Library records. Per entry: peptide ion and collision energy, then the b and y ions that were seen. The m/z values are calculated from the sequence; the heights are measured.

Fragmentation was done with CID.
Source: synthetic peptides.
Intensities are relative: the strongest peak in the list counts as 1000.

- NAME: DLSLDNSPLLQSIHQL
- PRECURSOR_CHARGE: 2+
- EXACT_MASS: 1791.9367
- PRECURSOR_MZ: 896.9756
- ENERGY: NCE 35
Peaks
(316.15;50) [b3]
(397.22;280) [y3]
(429.23;20) [b4]
(510.30;80) [y4]
(544.26;70) [b5]
(597.34;770) [y5]
(625.35;20) [y11^2]
(658.30;80) [b6]
(682.86;20) [y12^2]
(725.39;440) [y6]
(739.40;170) [y13^2]
(745.34;320) [b7]
(767.40;30) [b14^2]
(782.92;390) [y14^2]
(831.43;210) [b15^2]
(838.48;330) [y7]
(839.46;120) [y15^2]
(951.56;50) [y8]
(955.47;90) [b9]
(1048.61;1000) [y9]
(1068.56;230) [b10]
(1135.65;310) [y10]
(1196.62;390) [b11]
(1249.69;190) [y11]
(1283.65;50) [b12]
(1364.72;230) [y12]
(1396.73;110) [b13]
(1477.80;20) [y13]
(1533.79;30) [b14]
$$$$

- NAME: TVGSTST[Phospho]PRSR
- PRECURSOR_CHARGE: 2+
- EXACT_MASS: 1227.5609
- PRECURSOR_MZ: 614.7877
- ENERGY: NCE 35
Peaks
(201.12;10) [b2]
(262.15;30) [y2]
(345.18;10) [b4]
(392.18;20) [y6^2]
(442.70;30) [y7^2]
(446.22;10) [b5]
(486.22;50) [y8^2]
(515.30;1000) [y4]
(533.26;20) [b6]
(564.26;10) [y10^2]
(696.32;70) [y5]
(714.27;40) [b7]
(783.35;80) [y6]
(884.40;30) [y7]
(967.42;20) [b9]
(1028.45;30) [y9]
(1054.46;10) [b10]
$$$$

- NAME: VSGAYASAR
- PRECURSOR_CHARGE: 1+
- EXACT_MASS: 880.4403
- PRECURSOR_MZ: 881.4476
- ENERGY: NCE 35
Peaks
(315.17;230) [b4]
(333.19;230) [y3]
(404.23;610) [y4]
(478.23;620) [b5]
(549.27;1000) [b6]
(567.29;380) [y5]
(636.30;210) [b7]
(638.33;310) [y6]
(695.35;950) [y7]
(707.34;310) [b8]
(782.38;360) [y8]
$$$$

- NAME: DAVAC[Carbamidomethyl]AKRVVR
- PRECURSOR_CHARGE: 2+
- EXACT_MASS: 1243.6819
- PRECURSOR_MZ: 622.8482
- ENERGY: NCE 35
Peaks
(175.12;10) [y1]
(187.07;10) [b2]
(274.19;10) [y2]
(286.14;50) [b3]
(357.18;20) [b4]
(373.26;40) [y3]
(436.72;20) [b8^2]
(444.76;20) [y7^2]
(480.28;40) [y8^2]
(517.21;20) [b5]
(529.36;70) [y4]
(535.79;40) [b10^2]
(565.33;1000) [y10^2]
(588.24;30) [b6]
(657.45;10) [y5]
(728.49;20) [y6]
(872.44;50) [b8]
(888.52;10) [y7]
(959.56;10) [y8]
(971.51;20) [b9]
(1070.58;190) [b10]
$$$$

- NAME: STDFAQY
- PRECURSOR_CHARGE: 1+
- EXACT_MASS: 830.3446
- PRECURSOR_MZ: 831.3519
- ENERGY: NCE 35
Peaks
(304.11;40) [b3]
(310.14;150) [y2]
(381.18;90) [y3]
(451.18;90) [b4]
(522.22;410) [b5]
(528.25;50) [y4]
(643.27;60) [y5]
(650.28;1000) [b6]
$$$$

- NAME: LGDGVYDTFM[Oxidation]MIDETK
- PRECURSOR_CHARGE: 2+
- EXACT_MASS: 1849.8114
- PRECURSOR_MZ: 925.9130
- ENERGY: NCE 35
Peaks
(286.14;30) [b3]
(343.16;30) [b4]
(377.20;50) [y3]
(442.23;170) [b5]
(492.23;270) [y4]
(605.29;220) [b6]
(705.30;50) [y11^2]
(720.32;120) [b7]
(736.35;100) [y6]
(754.84;20) [y12^2]
(783.35;60) [y13^2]
(821.37;70) [b8]
(840.86;30) [y14^2]
(869.37;70) [y15^2]
(883.39;300) [y7]
(968.44;70) [b9]
(1030.46;280) [y8]
(1115.47;30) [b10]
(1131.51;340) [y9]
(1246.51;600) [b11]
(1359.60;100) [b12]
(1409.60;1000) [y11]
(1474.62;70) [b13]
(1508.66;30) [y12]
(1565.69;30) [y13]
(1603.67;50) [b14]
(1704.71;20) [b15]
$$$$